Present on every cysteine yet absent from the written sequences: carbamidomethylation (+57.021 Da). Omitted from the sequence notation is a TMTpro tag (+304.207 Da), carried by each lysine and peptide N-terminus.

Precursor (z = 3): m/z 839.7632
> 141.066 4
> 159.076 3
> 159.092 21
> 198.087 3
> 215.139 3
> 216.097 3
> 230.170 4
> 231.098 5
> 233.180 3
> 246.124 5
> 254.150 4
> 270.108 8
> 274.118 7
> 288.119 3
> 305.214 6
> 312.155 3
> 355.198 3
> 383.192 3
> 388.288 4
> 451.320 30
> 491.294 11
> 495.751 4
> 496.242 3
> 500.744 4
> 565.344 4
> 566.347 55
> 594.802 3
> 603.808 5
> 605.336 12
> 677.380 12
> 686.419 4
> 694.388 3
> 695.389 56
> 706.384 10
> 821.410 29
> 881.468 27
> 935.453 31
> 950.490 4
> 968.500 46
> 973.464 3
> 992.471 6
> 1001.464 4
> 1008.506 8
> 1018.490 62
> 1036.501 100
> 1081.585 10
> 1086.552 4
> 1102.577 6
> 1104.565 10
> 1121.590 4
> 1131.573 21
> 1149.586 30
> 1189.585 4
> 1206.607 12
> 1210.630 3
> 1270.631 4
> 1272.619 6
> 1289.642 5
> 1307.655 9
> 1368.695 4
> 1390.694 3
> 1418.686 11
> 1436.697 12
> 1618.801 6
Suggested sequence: WNTDNTLGTEISWEN[+0.9840]K 0.99
Calculated monoisotopic mass: 2516.2680 Da; Error: -0.1 ppm; Explained intensity: 88%; Backbone bonds with an ion: 15 of 15; From protein: Non-selective voltage-gated ion channel VDAC3 (Vdac3, Q9R1Z0); Residues: 75-90; Taxon: Rattus norvegicus; Precursor neutral mass: 2516.268 Da
Interpreted peaks: 1036.50 is b6+, 1018.49 is b6-H2O+, 695.39 is y3+, 566.35 is y2+, 968.50 is y5+, 935.45 is b5+, 451.32 is y1+, 1149.59 is b7+, 821.41 is b4+, 881.47 is y4+, 159.09 is imm W, 1131.57 is b7-H2O+, 1206.61 is b8+, 1436.70 is b10+, 677.38 is y3-H2O+, 605.34 is b2+, 1418.69 is b10-H2O+, 491.29 is b1+, 1081.59 is y6+, 706.38 is b3+, 1307.66 is b9+, 270.11 is GTE-H2O internal, 1008.51 is a6+, 274.12 is SW internal, 305.21 is cleaved tag, 1618.80 is b12-H2O+, 246.12 is SW-CO internal, 1289.64 is b9-H2O+, 231.10 is TE internal, 141.07 is GT-H2O internal, 950.49 is y5-H2O+, 1368.70 is y9+, 1121.59 is a7+, 1189.59 is b8-NH3+, 215.14 is TL internal, 159.08 is GT internal, 288.12 is GTE internal, 198.09 is NT-H2O internal, 1210.63 is y7+, 216.10 is NT internal

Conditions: Organism of origin: Rattus norvegicus. The sample: material: hippocampus; time: aged (70 weeks old at start); tmt mix: ethanol gavage and water gavage rats; fraction: 23. Proteolysis: trypsin. The spectra were recorded on Q Exactive HF.